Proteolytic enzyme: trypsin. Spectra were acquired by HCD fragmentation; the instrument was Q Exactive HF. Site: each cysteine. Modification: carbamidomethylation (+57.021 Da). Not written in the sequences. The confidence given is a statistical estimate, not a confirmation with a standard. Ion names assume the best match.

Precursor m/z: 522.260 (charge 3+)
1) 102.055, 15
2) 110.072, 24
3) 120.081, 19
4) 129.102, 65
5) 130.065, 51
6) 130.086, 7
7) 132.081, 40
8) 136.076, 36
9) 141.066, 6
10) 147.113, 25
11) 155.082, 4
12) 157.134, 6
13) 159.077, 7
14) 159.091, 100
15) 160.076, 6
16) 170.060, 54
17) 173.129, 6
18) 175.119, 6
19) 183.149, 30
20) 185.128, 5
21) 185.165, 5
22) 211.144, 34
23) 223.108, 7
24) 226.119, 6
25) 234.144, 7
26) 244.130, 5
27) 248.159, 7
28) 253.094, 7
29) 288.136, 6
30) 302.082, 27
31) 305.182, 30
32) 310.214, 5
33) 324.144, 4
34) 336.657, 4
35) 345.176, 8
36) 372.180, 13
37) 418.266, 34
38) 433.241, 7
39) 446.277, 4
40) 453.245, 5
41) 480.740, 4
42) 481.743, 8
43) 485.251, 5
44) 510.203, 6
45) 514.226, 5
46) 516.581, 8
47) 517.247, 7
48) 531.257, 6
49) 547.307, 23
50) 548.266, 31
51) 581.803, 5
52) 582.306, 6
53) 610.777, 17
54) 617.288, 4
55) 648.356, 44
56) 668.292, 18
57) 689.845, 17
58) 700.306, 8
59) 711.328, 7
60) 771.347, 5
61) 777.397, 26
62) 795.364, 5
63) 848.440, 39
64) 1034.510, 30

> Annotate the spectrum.
102.055 -> E immonium; 129.102 -> y1-H2O; 130.086 -> y1-NH3; 147.113 -> y1; 159.091 -> W immonium; 248.159 -> y2; 288.136 -> b2; 305.182 -> y3; 345.176 -> internal TDK; 418.266 -> y4; 514.226 -> b4-NH3; 516.581 -> precursor-NH3^3+; 531.257 -> b4; 547.307 -> y5; 581.803 -> y10^2+; 582.306 -> y10^2+ iso1; 648.356 -> y6; 689.845 -> y12^2+; 700.306 -> b5-NH3; 771.347 -> b6-NH3; 777.397 -> y7; 848.440 -> y8; 1034.510 -> y9

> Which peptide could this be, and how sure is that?
  WTDKWAETELGTK 99%